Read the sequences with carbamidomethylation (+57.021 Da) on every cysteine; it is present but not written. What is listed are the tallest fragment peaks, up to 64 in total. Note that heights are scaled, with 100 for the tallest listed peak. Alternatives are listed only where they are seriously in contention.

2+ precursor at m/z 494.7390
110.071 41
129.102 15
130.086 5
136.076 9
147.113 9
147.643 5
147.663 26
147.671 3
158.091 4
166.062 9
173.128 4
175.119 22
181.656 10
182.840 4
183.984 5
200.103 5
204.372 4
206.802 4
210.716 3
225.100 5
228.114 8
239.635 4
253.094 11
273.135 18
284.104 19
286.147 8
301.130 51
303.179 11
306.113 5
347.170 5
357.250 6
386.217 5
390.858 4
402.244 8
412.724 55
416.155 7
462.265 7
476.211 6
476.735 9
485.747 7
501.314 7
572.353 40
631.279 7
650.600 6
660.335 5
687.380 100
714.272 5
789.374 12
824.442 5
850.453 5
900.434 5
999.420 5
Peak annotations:
- 158.091: y1-NH3+
- 175.119: y1+
- 200.103: b2+
- 286.147: y5-H2O++
- 347.170: y3+
- 476.211: y4+
- 660.335: y6+
- 789.374: y7+
Putative peptide: AQEAIEGDR
P(correct): 0.90
Molecular formula: C39H65N13O17; Share of listed intensity explained: 10%; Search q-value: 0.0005; Protein's organism: Mycobacterium tuberculosis; Order not fixed by the main ion series: A1-Q2, A4-I5, G7-D8
Apparently also in the isolation window: YHDAVVQR (2+, m/z 494.25): b2+ 301.130, y2+ 303.179, y3+ 402.244, b3+ 416.155, y4+ 501.314, y5+ 572.353, y6+ 687.380, y7+ 824.442

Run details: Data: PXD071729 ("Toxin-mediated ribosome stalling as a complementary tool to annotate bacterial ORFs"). Organism(s): Mycobacterium tuberculosis H37Rv. Protease for the digest: trypsin. The experiment used Orbitrap Eclipse as its mass spectrometer.